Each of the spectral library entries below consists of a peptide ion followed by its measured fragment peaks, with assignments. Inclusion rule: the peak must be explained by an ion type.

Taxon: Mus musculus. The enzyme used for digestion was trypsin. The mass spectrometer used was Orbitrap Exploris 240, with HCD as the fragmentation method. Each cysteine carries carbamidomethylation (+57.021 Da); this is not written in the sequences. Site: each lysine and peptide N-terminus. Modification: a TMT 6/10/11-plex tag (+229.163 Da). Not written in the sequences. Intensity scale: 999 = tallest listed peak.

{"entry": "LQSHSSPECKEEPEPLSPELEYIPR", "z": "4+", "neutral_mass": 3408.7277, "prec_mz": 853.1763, "peakList": [[110.070,411,"immonium H"],[175.116,105,"y1"],[183.146,220,"int(PL-28)"],[199.105,222,"int(PE-28)"],[211.141,139,"int(PL)"],[227.099,390,"int(PE)"],[230.167,387,"intact tag"],[255.141,149,"y2-17"],[272.167,228,"y2"],[298.172,134,"int(PLS)"],[324.150,157,"int(PEP)"],[340.181,90,"int(EPL)"],[343.249,115,"b1"],[348.200,194,"b4(2+)"],[382.711,254,"b5-18(2+)"],[385.250,85,"y3"],[391.716,150,"b5(2+)"],[426.225,298,"b6-18(2+)"],[435.230,97,"b6(2+)"],[469.222,117,"int(PELE)"],[471.305,222,"b2"],[508.766,155,"y8(2+)"],[548.310,370,"y4"],[558.336,434,"b3"],[581.294,155,"b11(3+)"],[624.307,289,"b12(3+)"],[632.283,92,"int(PELEY)"],[667.395,178,"a4"],[677.348,317,"y5"],[695.392,208,"b4"],[699.670,146,"b14(3+)"],[776.370,82,"int(ECKE)"],[782.423,199,"b5"],[790.432,566,"y6"],[806.919,74,"b10(2+)"],[851.442,101,"b6-18"],[869.454,231,"b6"],[871.437,181,"b11(2+)"],[873.420,87,"int(PECKE)"],[901.465,101,"y7-18"],[919.472,345,"y7"],[935.957,477,"b12(2+)"],[1002.460,238,"int(PECKEE)"],[1016.524,999,"y8"],[1049.002,399,"b14(2+)"],[1097.528,72,"b15(2+)"],[1103.555,543,"y9"],[1216.641,115,"y10"],[1313.687,287,"y11"],[1539.788,90,"y13"]]}
P(correct): 0.99